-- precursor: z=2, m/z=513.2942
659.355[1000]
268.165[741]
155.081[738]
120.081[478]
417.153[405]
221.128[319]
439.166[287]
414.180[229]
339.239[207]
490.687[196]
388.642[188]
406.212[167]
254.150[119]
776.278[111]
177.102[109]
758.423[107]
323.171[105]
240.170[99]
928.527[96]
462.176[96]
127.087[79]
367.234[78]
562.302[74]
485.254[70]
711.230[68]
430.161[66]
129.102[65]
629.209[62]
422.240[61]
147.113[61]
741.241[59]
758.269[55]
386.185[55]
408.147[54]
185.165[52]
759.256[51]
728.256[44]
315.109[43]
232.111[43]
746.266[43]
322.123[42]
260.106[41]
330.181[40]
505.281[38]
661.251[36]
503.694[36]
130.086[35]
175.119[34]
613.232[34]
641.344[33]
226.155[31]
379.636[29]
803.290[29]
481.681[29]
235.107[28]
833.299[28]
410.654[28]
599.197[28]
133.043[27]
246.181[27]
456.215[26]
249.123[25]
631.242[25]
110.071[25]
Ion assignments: a2+ = 127.087; y1-H2O+ = 129.102; y1-NH3+ = 130.086; C(cam) immonium = 133.043; y1+ = 147.113; b2+ = 155.081; VC[+57.0215]-CO internal = 232.111; a3+ = 240.170; y2+ = 246.181; VPG internal = 254.150; VC[+57.0215] internal = 260.106; b3+ = 268.165; y6++ = 330.181; a4+ = 339.239; b4+ = 367.234; y3+ = 406.212; PGVC[+57.0215] internal = 414.180; y4+ = 505.281; y5+ = 562.302; y6+ = 659.355; y7+ = 758.423; y9+ = 928.527
Best hit: PGLVPGVC[+57.0215]VK 0.99
Matched intensity: 53% | Cleavages seen: 9 of 9 | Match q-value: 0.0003 | Organism: Bos taurus | Measured neutral mass: 1024.574 Da | Cleavage: one end was not made by the enzyme | Order taken from the database: none

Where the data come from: organism=Bos taurus. The peptides result from digestion with trypsin. Instrument: Orbitrap Exploris 480 (fragmentation by HCD).